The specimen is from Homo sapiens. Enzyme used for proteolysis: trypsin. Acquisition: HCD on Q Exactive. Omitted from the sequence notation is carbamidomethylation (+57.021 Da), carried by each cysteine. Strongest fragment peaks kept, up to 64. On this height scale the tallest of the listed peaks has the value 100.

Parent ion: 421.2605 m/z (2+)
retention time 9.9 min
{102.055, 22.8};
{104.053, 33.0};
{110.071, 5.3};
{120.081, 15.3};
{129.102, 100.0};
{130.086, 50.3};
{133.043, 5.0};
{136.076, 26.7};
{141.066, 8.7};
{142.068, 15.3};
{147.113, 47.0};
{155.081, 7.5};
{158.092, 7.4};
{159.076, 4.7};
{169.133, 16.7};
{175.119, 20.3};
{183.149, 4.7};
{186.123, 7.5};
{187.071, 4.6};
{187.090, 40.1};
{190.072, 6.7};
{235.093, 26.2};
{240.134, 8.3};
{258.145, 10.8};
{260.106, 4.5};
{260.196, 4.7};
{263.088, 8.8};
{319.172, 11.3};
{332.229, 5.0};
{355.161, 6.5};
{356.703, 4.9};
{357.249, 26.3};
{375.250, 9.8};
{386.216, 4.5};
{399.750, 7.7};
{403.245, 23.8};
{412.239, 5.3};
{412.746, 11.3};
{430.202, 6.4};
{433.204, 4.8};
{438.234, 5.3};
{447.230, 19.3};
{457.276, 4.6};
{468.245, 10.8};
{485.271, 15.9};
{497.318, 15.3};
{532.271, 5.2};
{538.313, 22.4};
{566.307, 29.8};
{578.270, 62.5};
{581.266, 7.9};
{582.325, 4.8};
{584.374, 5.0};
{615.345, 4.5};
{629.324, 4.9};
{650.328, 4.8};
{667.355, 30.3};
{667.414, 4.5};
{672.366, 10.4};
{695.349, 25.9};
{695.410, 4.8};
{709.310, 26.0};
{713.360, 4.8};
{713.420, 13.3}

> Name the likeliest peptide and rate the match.
- KENIPLK, probability 99%

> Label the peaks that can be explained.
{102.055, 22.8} E immonium;
{104.053, 33.0} none;
{110.071, 5.3} none;
{120.081, 15.3} none;
{129.102, 100.0} y1-H2O+;
{130.086, 50.3} y1-NH3+;
{133.043, 5.0} none;
{136.076, 26.7} none;
{141.066, 8.7} none;
{142.068, 15.3} none;
{147.113, 47.0} y1+;
{155.081, 7.5} none;
{158.092, 7.4} none;
{159.076, 4.7} none;
{169.133, 16.7} none;
{175.119, 20.3} none;
{183.149, 4.7} none;
{186.123, 7.5} none;
{187.071, 4.6} none;
{187.090, 40.1} none;
{190.072, 6.7} none;
{235.093, 26.2} none;
{240.134, 8.3} b2-H2O+;
{258.145, 10.8} b2+;
{260.106, 4.5} none;
{260.196, 4.7} y2+;
{263.088, 8.8} none;
{319.172, 11.3} none;
{332.229, 5.0} none;
{355.161, 6.5} b3-NH3+;
{356.703, 4.9} none;
{357.249, 26.3} y3+;
{375.250, 9.8} none;
{386.216, 4.5} none;
{399.750, 7.7} none;
{403.245, 23.8} none;
{412.239, 5.3} none;
{412.746, 11.3} precursor-NH3++;
{430.202, 6.4} none;
{433.204, 4.8} none;
{438.234, 5.3} none;
{447.230, 19.3} none;
{457.276, 4.6} a4+;
{468.245, 10.8} b4-NH3+;
{485.271, 15.9} b4+;
{497.318, 15.3} none;
{532.271, 5.2} none;
{538.313, 22.4} none;
{566.307, 29.8} none;
{578.270, 62.5} none;
{581.266, 7.9} none;
{582.325, 4.8} b5+;
{584.374, 5.0} y5+;
{615.345, 4.5} none;
{629.324, 4.9} none;
{650.328, 4.8} none;
{667.355, 30.3} none;
{667.414, 4.5} a6+;
{672.366, 10.4} none;
{695.349, 25.9} none;
{695.410, 4.8} b6+;
{709.310, 26.0} none;
{713.360, 4.8} none;
{713.420, 13.3} y6+